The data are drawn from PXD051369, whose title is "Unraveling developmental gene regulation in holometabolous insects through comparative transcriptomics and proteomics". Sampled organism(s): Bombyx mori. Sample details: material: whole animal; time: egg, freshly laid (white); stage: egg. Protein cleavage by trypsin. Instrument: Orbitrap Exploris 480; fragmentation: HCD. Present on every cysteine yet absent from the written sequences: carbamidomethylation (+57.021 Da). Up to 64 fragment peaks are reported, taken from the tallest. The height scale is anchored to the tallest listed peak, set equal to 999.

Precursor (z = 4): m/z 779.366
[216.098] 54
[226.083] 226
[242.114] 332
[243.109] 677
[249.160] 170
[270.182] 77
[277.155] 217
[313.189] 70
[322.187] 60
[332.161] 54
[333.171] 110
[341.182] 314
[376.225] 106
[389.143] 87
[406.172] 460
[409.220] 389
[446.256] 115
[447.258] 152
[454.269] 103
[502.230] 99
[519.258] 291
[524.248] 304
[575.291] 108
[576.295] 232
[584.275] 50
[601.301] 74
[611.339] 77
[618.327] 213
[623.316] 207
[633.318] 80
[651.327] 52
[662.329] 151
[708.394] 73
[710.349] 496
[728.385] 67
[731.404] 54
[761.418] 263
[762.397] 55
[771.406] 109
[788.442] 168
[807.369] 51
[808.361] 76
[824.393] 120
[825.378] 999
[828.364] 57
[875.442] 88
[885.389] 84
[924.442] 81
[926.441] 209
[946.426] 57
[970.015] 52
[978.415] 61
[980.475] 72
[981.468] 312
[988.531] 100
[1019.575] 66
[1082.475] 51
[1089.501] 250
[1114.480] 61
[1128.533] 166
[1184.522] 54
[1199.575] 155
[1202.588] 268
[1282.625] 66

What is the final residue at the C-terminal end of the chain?
R, arginine.

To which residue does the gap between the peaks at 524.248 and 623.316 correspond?
The peaks are 99.068 apart, matching valine (V) with residue mass 99.068.

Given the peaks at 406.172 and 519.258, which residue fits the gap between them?
With a residue mass of 113.084, leucine or isoleucine (L/I) matches the gap of 113.086.

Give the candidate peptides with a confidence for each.
NQYLVLGVGTNWNGDHM(ox)AFGVN(deam)SVDSFR - 0.85; or NQYLVLGVGTNWNGDH(ox)MAFGVN(deam)SVDSFR - 0.10

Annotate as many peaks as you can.
- 216.098: int TN
- 226.083: b2-NH3
- 243.109: b2
- 249.160: int YL-CO
- 270.182: int VLG
- 277.155: int YL
- 322.187: y2
- 376.225: int YLV
- 389.143: b3-NH3
- 406.172: b3
- 409.220: y3
- 502.230: b4-NH3
- 519.258: b4
- 524.248: y4
- 601.301: b5-NH3
- 618.327: b5
- 623.316: y5
- 710.349: y6
- 731.404: b6
- 771.406: b7-NH3
- 788.442: b7
- 807.369: y7-H2O
- 825.378: y7
- 828.364: y15++
- 885.389: y16++
- 924.442: y8
- 946.426: y17-CH4SO++
- 978.415: y17++
- 981.468: y9
- 1082.475: y20-CH4SO++
- 1114.480: y20++
- 1128.533: y10
- 1199.575: y11

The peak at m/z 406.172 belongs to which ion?
m/z 406.172 is labelled b3, which refers to the first 3 residues (NQY), charge 1+.